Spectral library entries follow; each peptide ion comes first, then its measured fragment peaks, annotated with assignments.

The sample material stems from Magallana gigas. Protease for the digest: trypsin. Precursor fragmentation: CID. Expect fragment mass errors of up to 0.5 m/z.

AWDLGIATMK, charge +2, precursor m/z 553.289
187.07 [103]  258.17 [298][b2]  373.22 [341][b3]  379.30 [151][y3]  446.89 [175]  450.24 [229][y4]  451.38 [75][y4 isotope]  458.30 [84][a4]  481.18 [99]  486.20 [196][b4]
494.36 [82]  503.38 [82]  517.77 [108][y9^2+]  526.52 [78]  533.00 [85]  534.55 [76]  535.40 [109]  540.56 [87]  541.41 [105]  543.35 [178][b5]
544.35 [400][p-H2O^2+]  563.26 [134][y5]  568.49 [146]  620.31 [558][y6]  621.34 [127][y6 isotope]  648.32 [124]  656.36 [201][b6]  666.62 [221]  673.01 [82]  674.00 [111]
720.74 [79]  727.37 [136][b7]  728.51 [76][b7 isotope]  733.40 [268][y7]  762.44 [98]  763.58 [89]  764.44 [81]  848.42 [999][y8]  849.41 [235][y8 isotope]  892.40 [74]
Probability correct: 99%

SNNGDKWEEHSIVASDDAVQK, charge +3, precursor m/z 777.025
404.33 [185]  585.32 [518]  599.35 [229][b10^2+]  612.28 [176]  633.94 [389][b11-H2O^2+]  635.12 [210]  642.95 [456][b11^2+]  690.56 [397]  699.27 [212][b12^2+]  700.05 [200]
704.58 [150]  715.82 [164]  741.25 [182]  744.72 [249]  745.42 [361]  748.68 [323]  749.44 [374]  758.43 [730]  759.44 [999]  760.39 [302]
762.45 [334][y7]  763.54 [185][y7 isotope]  764.62 [175]  765.43 [563]  766.44 [197]  767.61 [673]  768.41 [406]  809.06 [210]  833.41 [495][y8]  860.25 [230]
880.35 [154]  921.54 [152][y16^2+]  927.17 [202]  932.42 [541][y9]  933.44 [353][y9 isotope]  961.37 [407]  1028.01 [173][b19^2+]  1045.54 [179][y10]  1108.42 [281]  1209.49 [194]
Probability correct: 99%

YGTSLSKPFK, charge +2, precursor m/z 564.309
391.32 [125][y3]  413.44 [50]  436.43 [64]  445.46 [147][y8-H2O^2+]  454.37 [181][y8^2+]  472.18 [81]  482.95 [144][y9^2+]  504.30 [58][b5-H2O]  519.37 [85][y4]  526.40 [57]
528.34 [69]  529.17 [120]  532.81 [377]  536.47 [64]  537.93 [72]  539.32 [207]  542.46 [56]  545.37 [119]  546.41 [367]  547.30 [167]
551.72 [223]  552.58 [187]  554.55 [300]  555.45 [999][p-H2O^2+]  557.65 [77]  606.34 [181][y5]  607.53 [107]  608.44 [58]  649.72 [82]  650.44 [106]
659.56 [59]  708.55 [64]  719.46 [129][y6]  730.54 [75]  731.54 [114]  732.48 [50]  744.11 [68]  806.52 [150][y7]  807.44 [54][y7 isotope]  981.46 [55][b9]
Probability correct: 95%
Runners-up: YGTSISKPFK, 5%